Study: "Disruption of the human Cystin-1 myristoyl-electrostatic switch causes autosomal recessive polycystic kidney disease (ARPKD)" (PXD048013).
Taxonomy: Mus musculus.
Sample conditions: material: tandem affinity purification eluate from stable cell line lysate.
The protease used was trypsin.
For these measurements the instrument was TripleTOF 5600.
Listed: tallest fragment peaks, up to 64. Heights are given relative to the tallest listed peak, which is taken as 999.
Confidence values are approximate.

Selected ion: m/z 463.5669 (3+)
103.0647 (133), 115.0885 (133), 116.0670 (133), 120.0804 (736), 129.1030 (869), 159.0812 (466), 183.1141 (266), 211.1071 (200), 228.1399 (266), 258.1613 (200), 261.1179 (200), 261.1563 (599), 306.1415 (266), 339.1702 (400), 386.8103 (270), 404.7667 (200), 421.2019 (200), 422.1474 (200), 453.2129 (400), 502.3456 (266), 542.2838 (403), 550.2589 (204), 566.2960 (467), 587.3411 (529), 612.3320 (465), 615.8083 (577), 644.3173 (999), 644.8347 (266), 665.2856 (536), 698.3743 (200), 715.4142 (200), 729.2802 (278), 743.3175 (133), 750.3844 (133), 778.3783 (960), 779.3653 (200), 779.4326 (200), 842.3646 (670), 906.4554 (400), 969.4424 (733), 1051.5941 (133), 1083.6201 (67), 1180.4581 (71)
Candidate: TGFLKIDEYM(ox)R
Est. probability: 0.90
Alternative assignments: none close
Modifications: oxidation on M10; Formula: C62H97N15O19S; Observed mass: 1387.679 Da; Residues the ladder does not order: L4-K5, D7-R11
Interpreted peaks: 120.0804 is imm(F), 306.1415 is b(3), 550.2589 is y(4)-CH4SO, 615.8083 is y(9)^2+, 644.3173 is y(10)^2+, 665.2856 is y(5)-CH4SO, 729.2802 is y(5), 842.3646 is y(6), 906.4554 is y(7)-CH4SO